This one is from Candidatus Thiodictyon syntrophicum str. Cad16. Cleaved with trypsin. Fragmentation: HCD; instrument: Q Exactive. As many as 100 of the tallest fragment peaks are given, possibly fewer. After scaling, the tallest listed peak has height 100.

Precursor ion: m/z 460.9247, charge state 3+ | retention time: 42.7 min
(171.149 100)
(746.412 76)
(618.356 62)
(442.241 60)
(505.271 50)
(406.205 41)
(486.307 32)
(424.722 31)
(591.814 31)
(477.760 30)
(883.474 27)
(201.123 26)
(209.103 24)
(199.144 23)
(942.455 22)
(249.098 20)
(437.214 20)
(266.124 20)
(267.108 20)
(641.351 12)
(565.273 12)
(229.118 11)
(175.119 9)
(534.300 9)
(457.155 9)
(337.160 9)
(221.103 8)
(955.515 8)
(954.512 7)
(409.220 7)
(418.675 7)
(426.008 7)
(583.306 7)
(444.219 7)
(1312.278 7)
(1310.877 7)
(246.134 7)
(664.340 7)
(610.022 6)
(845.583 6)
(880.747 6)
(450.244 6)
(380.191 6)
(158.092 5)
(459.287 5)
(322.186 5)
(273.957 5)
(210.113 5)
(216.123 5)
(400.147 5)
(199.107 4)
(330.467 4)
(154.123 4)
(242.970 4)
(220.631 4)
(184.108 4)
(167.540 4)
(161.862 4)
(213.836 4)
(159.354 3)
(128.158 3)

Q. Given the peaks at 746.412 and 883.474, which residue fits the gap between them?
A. A residue mass of 137.059, that of histidine (H), matches the observed gap of 137.062.

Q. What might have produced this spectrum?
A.
#1 VVDLAHQIVGSSR, very strong

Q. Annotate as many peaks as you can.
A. y1 (175.119); y4 (406.205); y5 (505.271); y6 (618.356); y7 (746.412); y8 (883.474); y8^2 (442.241); y9 (954.512); y9^2 (477.760); y10^2 (534.300); y11^2 (591.814); y12^2 (641.351); b2 (199.144); y1-NH3 (158.092); y11-NH3^2 (583.306); a2 (171.149); internal DL-CO (201.123); internal AH (209.103); internal DL (229.118); internal HQ (266.124); internal LAH (322.186); internal AHQ (337.160); internal DLAH (437.214); internal LAHQ (450.244); y9 13C (955.515)